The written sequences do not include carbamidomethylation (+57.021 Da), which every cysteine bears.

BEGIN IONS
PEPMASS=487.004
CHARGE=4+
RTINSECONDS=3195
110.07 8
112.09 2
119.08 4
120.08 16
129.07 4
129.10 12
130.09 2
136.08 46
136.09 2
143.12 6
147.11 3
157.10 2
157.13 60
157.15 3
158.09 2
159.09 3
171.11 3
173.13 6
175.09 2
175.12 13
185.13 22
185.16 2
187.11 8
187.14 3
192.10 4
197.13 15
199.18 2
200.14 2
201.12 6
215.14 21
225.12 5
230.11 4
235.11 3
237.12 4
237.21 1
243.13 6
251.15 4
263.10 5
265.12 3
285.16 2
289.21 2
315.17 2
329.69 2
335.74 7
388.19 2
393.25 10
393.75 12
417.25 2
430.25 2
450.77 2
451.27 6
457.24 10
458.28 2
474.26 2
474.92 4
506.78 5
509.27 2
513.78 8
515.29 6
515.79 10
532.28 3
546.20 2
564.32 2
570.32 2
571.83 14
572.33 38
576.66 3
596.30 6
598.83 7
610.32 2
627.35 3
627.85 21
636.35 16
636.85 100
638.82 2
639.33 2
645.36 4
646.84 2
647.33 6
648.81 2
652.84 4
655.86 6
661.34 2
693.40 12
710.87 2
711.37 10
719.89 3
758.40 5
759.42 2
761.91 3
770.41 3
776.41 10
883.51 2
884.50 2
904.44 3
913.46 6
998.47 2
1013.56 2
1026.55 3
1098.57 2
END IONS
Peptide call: ELYTQNGILHMLDRNK (confidence 99%)
Calculated monoisotopic mass: 1943.9887 Da
Explained intensity: 28%
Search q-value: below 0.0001
Peaks accounted for: 110.07 immonium H | 112.09 immonium R-17 | 129.10 y1-18 | 130.09 y1-17 | 136.08 immonium Y | 147.11 y1 | 215.14 a2 | 225.12 b2-18 | 243.13 b2 | 285.16 int. NGI | 388.19 b3-18 | 417.25 y3 | 457.24 y7^2 | 513.78 y8^2 | 532.28 y4 | 570.32 y9^2 | 598.83 y10^2 | 627.35 y5-18 | 645.36 y5 | 646.84 y11-18^2 | 647.33 y11-17^2 | 655.86 y11^2 | 710.87 y12-18^2 | 711.37 y12-17^2 | 719.89 y12^2 | 758.40 y6-18 | 761.91 y13-17^2 | 770.41 y13^2 | 776.41 y6 | 913.46 y7 | 1026.55 y8

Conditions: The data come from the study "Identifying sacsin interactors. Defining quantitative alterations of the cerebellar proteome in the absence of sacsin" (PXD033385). The study's record names Homo sapiens and Mus musculus. Experimental condition: strain: C57BL/6; material: cerebellum; genotype: Sacs knockout; extract: whole tissue lysate (8 M urea); method: Orbitrap Exploris 480. The protein sample was treated with trypsin for digestion. The technique used to fragment the peptides was HCD.